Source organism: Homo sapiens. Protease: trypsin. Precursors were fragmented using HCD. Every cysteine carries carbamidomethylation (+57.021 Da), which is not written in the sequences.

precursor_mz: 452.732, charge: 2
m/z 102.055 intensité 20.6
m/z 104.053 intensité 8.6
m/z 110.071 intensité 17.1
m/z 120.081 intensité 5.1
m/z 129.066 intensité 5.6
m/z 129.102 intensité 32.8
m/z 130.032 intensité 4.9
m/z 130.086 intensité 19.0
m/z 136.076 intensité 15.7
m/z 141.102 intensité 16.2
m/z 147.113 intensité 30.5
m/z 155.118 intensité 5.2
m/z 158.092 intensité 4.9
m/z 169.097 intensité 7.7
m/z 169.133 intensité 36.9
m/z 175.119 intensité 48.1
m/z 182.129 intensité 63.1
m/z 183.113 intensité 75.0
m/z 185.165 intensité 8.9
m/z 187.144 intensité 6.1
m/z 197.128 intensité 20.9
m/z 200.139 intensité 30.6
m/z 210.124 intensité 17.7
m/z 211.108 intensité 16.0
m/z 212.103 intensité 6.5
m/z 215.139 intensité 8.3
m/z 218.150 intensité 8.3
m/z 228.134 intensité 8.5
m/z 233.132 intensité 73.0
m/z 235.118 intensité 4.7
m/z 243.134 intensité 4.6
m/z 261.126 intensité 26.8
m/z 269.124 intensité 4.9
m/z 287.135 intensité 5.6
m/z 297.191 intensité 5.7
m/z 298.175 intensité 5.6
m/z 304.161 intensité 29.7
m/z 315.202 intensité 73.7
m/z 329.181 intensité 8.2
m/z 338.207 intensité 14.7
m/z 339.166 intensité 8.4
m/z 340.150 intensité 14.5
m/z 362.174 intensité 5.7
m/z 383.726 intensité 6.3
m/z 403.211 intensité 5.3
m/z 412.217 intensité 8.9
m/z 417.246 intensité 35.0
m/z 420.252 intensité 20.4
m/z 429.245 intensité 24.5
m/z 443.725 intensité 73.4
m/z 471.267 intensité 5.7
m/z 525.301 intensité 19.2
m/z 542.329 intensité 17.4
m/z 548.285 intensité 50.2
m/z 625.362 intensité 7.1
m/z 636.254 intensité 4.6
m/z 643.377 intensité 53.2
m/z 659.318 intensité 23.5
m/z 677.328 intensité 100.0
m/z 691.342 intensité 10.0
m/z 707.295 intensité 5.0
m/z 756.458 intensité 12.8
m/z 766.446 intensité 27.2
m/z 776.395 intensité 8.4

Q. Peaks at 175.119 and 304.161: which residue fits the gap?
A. With a residue mass of 129.043, glutamate (E) matches the gap of 129.042.

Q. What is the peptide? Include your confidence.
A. QVEMLER
Match probability: 99%

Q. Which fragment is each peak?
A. y1 175.119; y2 304.161; y3 417.246; y4 548.285; y5 677.328; y5^2 339.166; y6 776.395; b2 228.134; y1-17 158.092; y2-17 287.135; y5-18 659.318; b2-18 210.124; b2-17 211.108; b3-17 340.150; a2 200.139; a3 329.181; parent-18^2 443.725; imm E 102.055; imm M 104.053
Probable second peptide in the scan: M[Oxidation]LTINPAK (2+, m/z 452.25): y1 147.113; y2 218.150; b2 261.126; y3 315.202; b3 362.174; y4 429.245; y5 542.329; y6 643.377; y7 756.458